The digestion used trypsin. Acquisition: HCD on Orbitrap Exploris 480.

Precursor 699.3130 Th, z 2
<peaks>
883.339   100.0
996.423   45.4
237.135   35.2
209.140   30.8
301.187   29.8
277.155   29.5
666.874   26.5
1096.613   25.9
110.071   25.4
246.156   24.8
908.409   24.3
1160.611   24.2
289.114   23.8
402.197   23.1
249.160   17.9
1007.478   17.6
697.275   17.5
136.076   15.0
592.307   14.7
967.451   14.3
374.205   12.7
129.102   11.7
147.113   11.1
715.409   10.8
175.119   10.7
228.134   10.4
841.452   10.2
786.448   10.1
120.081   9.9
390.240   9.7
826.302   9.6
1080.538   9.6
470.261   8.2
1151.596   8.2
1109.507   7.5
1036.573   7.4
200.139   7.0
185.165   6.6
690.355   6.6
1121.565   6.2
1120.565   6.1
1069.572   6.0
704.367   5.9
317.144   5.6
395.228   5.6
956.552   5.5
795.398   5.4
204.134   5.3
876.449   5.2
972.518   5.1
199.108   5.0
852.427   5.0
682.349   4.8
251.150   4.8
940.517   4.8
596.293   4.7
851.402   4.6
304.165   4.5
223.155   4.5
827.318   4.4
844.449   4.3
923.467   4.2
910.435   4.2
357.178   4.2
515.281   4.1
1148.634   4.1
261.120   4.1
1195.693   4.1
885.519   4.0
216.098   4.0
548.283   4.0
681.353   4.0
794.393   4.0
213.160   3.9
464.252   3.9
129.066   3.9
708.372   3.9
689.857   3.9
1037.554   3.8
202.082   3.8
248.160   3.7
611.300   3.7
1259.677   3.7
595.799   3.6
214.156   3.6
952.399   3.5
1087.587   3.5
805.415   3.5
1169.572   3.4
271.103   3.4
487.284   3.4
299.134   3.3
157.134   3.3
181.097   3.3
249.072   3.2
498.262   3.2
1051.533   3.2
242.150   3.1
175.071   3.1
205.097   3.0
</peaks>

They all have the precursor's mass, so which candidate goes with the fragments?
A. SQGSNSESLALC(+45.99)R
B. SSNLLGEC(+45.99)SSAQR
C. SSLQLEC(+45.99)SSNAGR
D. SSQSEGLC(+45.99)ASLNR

B, i.e. SSNLLGEC(+45.99)SSAQR. Matching b and y ions: 2 for A, 10 for B, 2 for C and 2 for D.

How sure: 99%
Marked peaks: {"y1": 175.119, "y5": 548.283, "y6": 697.275, "y8": 883.339, "y9": 996.423, "y10": 1109.507, "b2": 175.071, "b3": 289.114, "b4": 402.197, "b5": 515.281, "b3-H2O": 271.103, "a3": 261.120, "a4": 374.205, "a5": 487.284}
Likely co-fragmented peptide: LYIVGGSDPYGQK, charge 2, m/z 698.86; its peaks: y1 147.113, b2 277.155, b3 390.240, y5 592.307, y9 908.409, y10 1007.478, y11 1120.565